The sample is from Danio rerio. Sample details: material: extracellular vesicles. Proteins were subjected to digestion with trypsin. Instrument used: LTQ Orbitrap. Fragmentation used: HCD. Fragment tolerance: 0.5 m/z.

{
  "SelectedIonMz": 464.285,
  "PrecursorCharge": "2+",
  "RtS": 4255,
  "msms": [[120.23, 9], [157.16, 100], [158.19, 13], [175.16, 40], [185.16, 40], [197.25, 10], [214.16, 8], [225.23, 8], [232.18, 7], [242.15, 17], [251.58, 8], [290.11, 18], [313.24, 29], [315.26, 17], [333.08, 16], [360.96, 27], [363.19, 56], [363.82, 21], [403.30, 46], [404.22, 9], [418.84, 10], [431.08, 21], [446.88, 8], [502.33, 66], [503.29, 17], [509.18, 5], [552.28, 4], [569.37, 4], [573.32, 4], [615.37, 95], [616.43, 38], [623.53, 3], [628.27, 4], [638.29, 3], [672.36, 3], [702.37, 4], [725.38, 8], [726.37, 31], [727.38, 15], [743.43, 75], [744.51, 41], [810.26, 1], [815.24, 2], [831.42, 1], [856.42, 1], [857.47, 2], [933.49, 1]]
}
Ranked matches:
1. ALQLVLDR (99%)
Molecular formula: C41H74N12O12
Monoisotopic mass: 926.5549 Da
Matched intensity: 65%
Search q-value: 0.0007
Residues whose order the peaks leave open: A1-L2
Fragment matches: 157.16 a2 or y1-H2O, 175.16 y1, 185.16 b2, 251.58 y4++, 290.11 y2, 313.24 b3, 403.30 y3, 404.22 y3 M+1, 502.33 y4, 503.29 y4 M+1, 615.37 y5, 616.43 y5 M+1, 725.38 y6-H2O, 743.43 y6, 744.51 y6 M+1